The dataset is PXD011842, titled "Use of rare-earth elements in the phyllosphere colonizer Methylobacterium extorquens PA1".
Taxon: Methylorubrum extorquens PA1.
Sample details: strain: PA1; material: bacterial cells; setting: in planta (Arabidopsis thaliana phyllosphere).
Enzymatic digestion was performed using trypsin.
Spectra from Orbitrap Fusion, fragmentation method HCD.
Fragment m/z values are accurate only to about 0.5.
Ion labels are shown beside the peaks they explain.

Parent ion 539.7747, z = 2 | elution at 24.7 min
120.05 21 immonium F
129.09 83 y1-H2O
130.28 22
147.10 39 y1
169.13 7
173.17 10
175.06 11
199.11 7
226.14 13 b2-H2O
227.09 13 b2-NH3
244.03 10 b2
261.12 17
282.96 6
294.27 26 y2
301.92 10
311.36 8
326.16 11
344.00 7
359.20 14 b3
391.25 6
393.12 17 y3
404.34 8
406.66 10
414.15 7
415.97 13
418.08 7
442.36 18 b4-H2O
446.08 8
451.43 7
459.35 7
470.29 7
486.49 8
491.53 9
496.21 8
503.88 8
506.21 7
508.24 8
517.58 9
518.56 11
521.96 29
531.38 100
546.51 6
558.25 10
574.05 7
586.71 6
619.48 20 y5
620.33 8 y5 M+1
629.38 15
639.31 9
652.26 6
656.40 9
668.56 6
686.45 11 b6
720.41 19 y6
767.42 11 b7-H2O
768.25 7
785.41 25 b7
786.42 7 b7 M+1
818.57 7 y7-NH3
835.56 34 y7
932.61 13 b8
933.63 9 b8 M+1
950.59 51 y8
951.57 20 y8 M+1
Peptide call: KDDTPEVFK
Probability correct: 99%
Formula: C48H75N11O17
Monoisotopic mass: 1077.5342 Da
Matched intensity: 51%
Backbone bonds with an ion: 7 of 8
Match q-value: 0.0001
Organism: Methylorubrum extorquens
Order not shown by the fragments: P5-E6